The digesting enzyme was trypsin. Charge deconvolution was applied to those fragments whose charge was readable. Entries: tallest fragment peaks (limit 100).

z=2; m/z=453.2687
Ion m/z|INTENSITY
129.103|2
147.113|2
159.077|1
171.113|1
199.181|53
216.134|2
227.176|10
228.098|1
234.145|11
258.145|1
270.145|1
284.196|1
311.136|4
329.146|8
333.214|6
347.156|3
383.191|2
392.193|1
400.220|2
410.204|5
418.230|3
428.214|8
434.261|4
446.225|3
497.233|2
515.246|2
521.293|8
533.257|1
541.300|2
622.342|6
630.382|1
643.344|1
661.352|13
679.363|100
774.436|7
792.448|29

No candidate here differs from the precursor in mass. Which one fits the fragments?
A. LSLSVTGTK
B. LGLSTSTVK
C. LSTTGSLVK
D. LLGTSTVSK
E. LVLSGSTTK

D

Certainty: 0.99
Explained peaks: 147.113 [y1], 234.145 [y2], 333.214 [y3], 434.261 [y4], 521.293 [y5], 622.342 [y6], 679.363 [y7], 792.448 [y8], 227.176 [b2], 284.196 [b3], 129.103 [y1-18], 216.134 [y2-18], 661.352 [y7-18], 774.436 [y8-18], 199.181 [a2], 159.077 [GT internal], 171.113 [LG internal], 347.156 [GTST internal]